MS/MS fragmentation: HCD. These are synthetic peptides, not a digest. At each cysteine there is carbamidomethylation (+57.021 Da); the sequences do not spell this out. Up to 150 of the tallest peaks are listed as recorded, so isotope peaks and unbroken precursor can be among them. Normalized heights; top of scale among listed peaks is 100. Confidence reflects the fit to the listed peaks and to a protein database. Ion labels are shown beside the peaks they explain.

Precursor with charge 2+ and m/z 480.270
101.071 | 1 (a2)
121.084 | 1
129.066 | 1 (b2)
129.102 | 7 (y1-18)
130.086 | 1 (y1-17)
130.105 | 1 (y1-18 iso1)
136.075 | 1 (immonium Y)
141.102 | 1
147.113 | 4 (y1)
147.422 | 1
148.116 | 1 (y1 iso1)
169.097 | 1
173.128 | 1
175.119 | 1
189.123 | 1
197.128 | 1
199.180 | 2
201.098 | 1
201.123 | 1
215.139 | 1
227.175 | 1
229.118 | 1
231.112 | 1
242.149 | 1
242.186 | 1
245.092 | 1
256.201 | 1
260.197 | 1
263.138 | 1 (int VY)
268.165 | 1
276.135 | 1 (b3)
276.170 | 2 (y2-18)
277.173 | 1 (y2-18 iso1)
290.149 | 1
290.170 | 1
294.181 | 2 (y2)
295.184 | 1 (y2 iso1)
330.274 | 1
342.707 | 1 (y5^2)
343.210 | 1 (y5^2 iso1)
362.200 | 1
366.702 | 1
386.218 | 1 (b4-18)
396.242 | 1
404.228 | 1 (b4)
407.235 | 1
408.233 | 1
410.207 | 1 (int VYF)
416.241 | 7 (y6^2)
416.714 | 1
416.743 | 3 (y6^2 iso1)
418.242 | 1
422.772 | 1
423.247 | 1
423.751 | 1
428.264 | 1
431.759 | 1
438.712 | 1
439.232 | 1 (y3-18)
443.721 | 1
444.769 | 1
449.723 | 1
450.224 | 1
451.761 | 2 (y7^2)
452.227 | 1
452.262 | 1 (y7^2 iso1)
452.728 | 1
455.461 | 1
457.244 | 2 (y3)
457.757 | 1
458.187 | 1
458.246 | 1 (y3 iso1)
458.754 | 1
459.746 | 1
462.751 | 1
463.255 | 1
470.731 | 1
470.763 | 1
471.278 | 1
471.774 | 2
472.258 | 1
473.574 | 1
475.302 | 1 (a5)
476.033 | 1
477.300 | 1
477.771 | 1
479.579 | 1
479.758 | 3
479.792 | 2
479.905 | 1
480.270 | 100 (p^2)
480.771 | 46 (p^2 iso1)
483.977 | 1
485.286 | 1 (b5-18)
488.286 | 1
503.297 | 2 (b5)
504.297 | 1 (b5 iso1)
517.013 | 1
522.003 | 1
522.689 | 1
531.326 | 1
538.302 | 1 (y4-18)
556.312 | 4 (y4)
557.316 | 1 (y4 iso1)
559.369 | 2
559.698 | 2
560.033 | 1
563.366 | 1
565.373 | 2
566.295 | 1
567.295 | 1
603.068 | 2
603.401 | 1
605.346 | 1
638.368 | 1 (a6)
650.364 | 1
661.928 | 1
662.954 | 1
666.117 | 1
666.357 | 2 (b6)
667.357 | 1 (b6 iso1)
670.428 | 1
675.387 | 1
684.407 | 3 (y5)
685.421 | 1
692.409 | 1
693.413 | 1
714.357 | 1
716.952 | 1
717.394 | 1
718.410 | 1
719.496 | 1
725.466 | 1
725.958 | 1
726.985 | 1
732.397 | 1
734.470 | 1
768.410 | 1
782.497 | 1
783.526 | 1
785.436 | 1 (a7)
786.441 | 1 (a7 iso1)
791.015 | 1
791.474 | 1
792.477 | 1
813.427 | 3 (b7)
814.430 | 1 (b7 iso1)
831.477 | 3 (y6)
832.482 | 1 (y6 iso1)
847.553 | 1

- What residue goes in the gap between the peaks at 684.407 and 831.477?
  Between the peaks lies a gap of 147.070, matching phenylalanine (F), for which the residue mass is 147.068.

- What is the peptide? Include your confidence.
  GAFKVYFK (confidence 99%)